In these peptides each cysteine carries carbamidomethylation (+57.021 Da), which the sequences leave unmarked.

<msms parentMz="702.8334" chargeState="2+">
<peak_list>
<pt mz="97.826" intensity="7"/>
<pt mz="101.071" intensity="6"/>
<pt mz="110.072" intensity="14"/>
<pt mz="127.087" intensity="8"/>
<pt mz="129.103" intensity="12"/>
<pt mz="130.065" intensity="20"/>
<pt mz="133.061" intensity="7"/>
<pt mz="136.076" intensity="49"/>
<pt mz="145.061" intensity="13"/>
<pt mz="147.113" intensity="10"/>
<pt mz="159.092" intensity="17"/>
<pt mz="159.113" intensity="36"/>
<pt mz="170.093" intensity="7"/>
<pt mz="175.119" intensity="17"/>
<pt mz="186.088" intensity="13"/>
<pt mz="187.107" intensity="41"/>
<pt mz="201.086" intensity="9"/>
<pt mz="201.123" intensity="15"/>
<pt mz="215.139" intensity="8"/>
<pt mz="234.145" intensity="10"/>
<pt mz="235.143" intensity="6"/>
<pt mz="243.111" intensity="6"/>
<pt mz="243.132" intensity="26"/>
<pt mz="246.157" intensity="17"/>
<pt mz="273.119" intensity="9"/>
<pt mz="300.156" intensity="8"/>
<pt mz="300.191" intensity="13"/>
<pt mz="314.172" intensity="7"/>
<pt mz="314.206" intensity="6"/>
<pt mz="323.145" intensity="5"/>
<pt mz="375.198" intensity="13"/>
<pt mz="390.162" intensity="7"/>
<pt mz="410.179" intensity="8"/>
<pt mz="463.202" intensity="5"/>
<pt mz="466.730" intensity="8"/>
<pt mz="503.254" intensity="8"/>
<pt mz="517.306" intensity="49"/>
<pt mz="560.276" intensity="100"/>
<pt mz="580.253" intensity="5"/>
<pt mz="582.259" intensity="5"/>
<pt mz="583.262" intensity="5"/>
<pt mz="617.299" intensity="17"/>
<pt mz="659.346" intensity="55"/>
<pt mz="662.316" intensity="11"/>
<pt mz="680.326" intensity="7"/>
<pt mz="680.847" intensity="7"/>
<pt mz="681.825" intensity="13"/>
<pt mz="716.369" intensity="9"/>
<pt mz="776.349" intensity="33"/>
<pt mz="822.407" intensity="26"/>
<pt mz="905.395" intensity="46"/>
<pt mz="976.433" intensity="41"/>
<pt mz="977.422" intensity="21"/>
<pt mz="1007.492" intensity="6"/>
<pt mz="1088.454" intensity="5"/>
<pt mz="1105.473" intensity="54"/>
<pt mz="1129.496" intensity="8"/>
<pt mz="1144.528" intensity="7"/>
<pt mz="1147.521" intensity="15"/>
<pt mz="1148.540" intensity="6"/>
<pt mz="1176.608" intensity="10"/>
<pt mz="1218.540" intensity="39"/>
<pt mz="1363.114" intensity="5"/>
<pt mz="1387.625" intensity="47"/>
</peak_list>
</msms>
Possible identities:
1. SVLEAENSAEREA (prob. 0.99)
Mods: none
Formula: C56H93N17O25
Calculated monoisotopic mass: 1403.6529 Da
Mass error: -0.4 ppm
Intensity explained: 29%
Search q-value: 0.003
From protein: Small ribosomal subunit protein bS1 (rpsA, Q9HZ71)
Protein positions: 172-184
Taxon: Pseudomonas aeruginosa
Measured neutral mass: 1403.652 Da
Specificity: one end was not made by the enzyme
Residues the ladder does not order: S1-V2, S8-E10, R11-A13
Annotation:
375.20	y3
662.32	y6
776.35	y7
905.40	y8
976.43	y9
1105.47	y10
187.11	b2
300.19	b3
201.09	y2-H2O
323.15	y6-NH3^2+
1088.45	y10-NH3
159.11	a2
273.12	internal-NSA
314.17	internal-LEA

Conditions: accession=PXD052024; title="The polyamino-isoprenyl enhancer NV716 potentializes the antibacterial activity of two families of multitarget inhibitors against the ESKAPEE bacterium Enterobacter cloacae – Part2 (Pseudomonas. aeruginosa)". organism=Pseudomonas aeruginosa BWHPSA046. Target proteins of the cyclophostin/cyclipostin analog inhibitor probe CyC32yne were captured from a total lysate of Pseudomonas aeruginosa PAO1 by click-chemistry activity-based protein profiling. Probe-treated lysate was compared with a DMSO control lysate by label-free proteomics. The sample: strain: PAO1; material: total cell lysate; extract: streptavidin enrichment of desthiobiotin-clicked proteins. Proteins were proteolysed with trypsin. Analysis was carried out on Q Exactive Plus. These are deconvoluted peaks, so an ion of higher charge, the precursor included, can appear at its 1+ m/z.